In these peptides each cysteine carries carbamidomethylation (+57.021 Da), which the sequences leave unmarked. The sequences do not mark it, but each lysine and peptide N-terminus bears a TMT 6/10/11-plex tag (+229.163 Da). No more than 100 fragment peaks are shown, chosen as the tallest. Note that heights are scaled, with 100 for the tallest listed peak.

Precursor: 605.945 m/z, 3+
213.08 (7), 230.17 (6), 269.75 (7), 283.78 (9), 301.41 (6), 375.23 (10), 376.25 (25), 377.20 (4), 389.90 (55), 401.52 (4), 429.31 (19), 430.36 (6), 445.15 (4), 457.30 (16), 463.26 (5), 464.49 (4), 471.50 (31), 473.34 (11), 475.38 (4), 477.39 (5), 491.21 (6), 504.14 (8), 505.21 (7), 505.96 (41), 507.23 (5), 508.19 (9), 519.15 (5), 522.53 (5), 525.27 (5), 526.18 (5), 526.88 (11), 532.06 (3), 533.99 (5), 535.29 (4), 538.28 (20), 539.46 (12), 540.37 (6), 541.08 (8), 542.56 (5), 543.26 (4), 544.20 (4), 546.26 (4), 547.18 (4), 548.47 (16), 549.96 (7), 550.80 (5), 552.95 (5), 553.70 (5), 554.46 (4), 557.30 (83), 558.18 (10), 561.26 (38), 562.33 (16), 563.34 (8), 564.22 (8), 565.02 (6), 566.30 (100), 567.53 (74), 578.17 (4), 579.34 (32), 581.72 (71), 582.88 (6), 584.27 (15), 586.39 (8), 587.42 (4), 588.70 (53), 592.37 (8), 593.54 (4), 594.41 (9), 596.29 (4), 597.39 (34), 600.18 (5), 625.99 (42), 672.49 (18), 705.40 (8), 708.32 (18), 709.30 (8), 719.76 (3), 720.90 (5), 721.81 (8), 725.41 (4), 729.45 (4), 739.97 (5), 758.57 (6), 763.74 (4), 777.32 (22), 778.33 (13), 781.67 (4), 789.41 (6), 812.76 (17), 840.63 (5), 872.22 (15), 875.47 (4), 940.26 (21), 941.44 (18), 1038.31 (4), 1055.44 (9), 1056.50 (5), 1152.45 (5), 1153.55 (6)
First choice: AQHPDYS(+79.97)FGELSR
Estimated probability: 0.99
Elemental formula: C74[13C]4H116N20[15N]O27P
Matched intensity: 37%
Bond coverage: 7 of 12
From protein: Protein polybromo-1 (PBRM1, Q86U86)
Position in protein: 1399-1411
Taxon: Homo sapiens
Order taken from the database: A1-H3, G9-E10, L11-R13
Matched peaks:
y3	375.23
y5	561.26
y6	708.32
y7	875.47
y8	1038.31
y9	1153.55
y10²⁺	625.99
b3	566.30
b3²⁺	283.78
b5²⁺	389.90
b6²⁺	471.50
y5-H2O	543.26
y5-NH3	544.20
y7-H3PO4	777.32
y9-H3PO4	1055.44
b8-H3PO4²⁺	579.34
b10-H3PO4²⁺	672.49
a3	538.28
b2 or y7-H2O²⁺	429.31
b7-H3PO4²⁺ or y12³⁺	505.96
y5 isotope	562.33
y9-H3PO4 isotope	1056.50

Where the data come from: The sample was sourced from Homo sapiens. Conditions of this sample: strain: HEK293T; material: cells; extract: phosphopeptide enrichment (Fe-NTA); fraction: 4. Proteins were proteolysed with trypsin. These are CID spectra acquired on Orbitrap Fusion Lumos. Low-resolution MS/MS; allow 0.5 m/z on fragment masses.